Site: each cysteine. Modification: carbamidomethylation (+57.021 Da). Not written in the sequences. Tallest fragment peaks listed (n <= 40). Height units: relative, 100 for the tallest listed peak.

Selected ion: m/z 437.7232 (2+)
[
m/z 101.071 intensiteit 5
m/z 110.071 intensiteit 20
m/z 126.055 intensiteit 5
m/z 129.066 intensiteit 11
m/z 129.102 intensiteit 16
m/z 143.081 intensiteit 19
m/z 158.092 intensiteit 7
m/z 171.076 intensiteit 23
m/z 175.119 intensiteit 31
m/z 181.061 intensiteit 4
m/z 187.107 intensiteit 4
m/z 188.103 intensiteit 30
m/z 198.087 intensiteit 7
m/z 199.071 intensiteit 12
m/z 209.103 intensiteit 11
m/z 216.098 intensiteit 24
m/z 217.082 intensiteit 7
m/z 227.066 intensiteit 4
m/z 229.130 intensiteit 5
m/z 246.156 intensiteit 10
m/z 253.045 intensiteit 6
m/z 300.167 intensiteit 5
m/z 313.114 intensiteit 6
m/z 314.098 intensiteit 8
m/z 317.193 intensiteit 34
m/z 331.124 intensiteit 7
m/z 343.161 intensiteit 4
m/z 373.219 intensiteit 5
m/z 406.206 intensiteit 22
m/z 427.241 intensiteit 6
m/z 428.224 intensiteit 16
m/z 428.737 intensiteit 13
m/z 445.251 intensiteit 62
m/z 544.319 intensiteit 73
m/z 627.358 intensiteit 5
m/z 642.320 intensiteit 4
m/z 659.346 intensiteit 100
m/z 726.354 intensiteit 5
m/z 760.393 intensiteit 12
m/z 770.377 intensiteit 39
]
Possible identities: {"NTDVQAAR": "99%"}
Elemental formula: C34H59N13O14
Calculated monoisotopic mass: 873.4304 Da
Precursor mass error: +1.6 ppm
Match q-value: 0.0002
Organism: Homo sapiens
Precursor neutral mass: 873.432 Da
Residues whose order the peaks leave open: none
Peak identities: 659.346 y6, 544.319 y5, 445.251 y4, 317.193 y3, 175.119 y1, 188.103 a2, 216.098 b2, 143.081 internal AA, 428.224 y4-NH3, 199.071 b2-NH3, 760.393 y7, 246.156 y2, 314.098 b3-NH3, 198.087 b2-H2O, 217.082 internal TD, 331.124 b3, 158.092 y1-NH3, 313.114 b3-H2O, 427.241 y4-H2O, 229.130 y2-NH3, 300.167 y3-NH3, 101.071 immonium Q, 642.320 y6-NH3, 343.161 internal DVQ

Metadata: The sample was taken from Homo sapiens. Recorded for this sample: material: right atrium biopsy; clinical group: mitral valve regurgitation; fraction: 5. Enzyme used for proteolysis: trypsin. The mass spectrometer used was Q Exactive, with HCD as the fragmentation method.